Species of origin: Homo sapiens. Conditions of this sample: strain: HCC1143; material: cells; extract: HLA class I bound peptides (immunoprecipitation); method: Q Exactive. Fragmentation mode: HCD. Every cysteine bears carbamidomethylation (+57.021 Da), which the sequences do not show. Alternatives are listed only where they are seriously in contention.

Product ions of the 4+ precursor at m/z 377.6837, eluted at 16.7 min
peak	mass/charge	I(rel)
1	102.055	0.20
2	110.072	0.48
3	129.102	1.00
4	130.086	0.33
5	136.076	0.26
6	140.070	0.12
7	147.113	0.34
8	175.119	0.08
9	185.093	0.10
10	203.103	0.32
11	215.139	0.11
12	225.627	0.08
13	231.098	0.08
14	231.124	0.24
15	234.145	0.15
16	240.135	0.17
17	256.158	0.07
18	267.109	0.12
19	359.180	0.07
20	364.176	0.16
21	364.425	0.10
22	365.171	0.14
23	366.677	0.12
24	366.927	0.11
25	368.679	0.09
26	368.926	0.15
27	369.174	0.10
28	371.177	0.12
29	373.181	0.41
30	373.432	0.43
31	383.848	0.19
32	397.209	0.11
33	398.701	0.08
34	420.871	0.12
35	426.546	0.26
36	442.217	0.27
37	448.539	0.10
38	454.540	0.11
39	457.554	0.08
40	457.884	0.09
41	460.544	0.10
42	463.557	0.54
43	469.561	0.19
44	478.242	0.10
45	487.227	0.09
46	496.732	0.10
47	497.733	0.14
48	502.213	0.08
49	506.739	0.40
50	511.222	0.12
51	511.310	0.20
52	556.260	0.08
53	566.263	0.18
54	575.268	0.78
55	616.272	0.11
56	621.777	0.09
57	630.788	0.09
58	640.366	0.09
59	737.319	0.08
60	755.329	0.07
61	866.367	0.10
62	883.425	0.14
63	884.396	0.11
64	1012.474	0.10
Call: TEKHESQRDYSK, probability 99%
Formula: C62H98N20O24 | Taxon: Homo sapiens | Precursor neutral mass: 1506.706 Da
Annotation:
- 129.102: y1-18
- 575.268: y9^2
- 110.072: imm H
- 373.432: prec-18^4 M+1
- 373.181: prec-18^4
- 506.739: y8^2
- 147.113: y1
- 130.086: y1-17
- 203.103: a2
- 442.217: y7^2
- 426.546: y10^3
- 136.076: imm Y
- 102.055: imm E
- 469.561: y11^3
- 383.848: y9^3
- 566.263: y9-18^2
- 234.145: y2
- 883.425: y7
- 497.733: y8-18^2
- 267.109: internal-HE
- 371.177: b9^3
- 397.209: y3
- 454.540: b11^3
- 478.242: b4-18
- 1012.474: y8
- 487.227: internal-SQRD
- 556.260: b9^2
- 231.098: b2
- 398.701: y6^2